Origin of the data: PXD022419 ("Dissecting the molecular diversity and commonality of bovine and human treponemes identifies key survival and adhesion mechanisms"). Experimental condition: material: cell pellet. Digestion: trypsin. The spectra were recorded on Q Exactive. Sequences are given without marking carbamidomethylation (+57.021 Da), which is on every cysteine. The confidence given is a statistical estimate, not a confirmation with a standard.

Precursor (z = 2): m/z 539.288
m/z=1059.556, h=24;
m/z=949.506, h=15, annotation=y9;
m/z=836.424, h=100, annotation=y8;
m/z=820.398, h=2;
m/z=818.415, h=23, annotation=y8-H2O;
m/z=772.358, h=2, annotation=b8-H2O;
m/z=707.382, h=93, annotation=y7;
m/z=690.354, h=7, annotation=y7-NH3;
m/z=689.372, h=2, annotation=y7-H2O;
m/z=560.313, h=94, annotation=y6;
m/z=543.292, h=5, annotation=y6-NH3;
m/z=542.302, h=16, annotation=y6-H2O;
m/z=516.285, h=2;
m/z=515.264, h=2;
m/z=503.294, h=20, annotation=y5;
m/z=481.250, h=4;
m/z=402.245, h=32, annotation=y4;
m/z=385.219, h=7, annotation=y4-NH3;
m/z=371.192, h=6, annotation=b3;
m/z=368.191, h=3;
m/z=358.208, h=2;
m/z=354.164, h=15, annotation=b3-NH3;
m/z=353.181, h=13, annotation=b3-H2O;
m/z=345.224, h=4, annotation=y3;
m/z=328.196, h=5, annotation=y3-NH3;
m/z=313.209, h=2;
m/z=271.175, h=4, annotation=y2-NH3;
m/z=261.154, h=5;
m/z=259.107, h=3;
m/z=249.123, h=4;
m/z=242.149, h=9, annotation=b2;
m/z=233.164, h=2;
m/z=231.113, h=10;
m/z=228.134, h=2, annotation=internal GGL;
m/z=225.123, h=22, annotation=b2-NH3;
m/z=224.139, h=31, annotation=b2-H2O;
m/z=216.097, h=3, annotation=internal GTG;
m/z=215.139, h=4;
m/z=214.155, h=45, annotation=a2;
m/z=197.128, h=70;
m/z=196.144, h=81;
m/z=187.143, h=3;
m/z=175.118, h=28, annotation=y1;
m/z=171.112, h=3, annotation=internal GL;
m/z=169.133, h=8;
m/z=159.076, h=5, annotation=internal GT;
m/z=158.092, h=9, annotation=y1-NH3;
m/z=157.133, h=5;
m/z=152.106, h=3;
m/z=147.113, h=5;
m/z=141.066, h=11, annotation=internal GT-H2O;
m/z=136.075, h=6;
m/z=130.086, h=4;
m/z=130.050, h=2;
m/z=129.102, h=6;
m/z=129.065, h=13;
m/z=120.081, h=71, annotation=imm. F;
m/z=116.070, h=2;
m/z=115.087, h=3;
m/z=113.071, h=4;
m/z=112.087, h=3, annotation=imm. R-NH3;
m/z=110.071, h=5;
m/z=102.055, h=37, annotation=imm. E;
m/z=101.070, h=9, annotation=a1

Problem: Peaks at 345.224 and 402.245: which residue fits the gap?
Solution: Gap of 57.021 observed, consistent with residue mass 57.021 for glycine (G).

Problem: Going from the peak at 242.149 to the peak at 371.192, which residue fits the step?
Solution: The interval measures 129.043 and matches glutamate (E), residue mass 129.043.

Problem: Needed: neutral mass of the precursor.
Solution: Multiplying (m/z − 1.00728) by 2 gives a neutral mass of 1076.561 Da.

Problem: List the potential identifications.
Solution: {"QLEFGTGGLR": 0.99}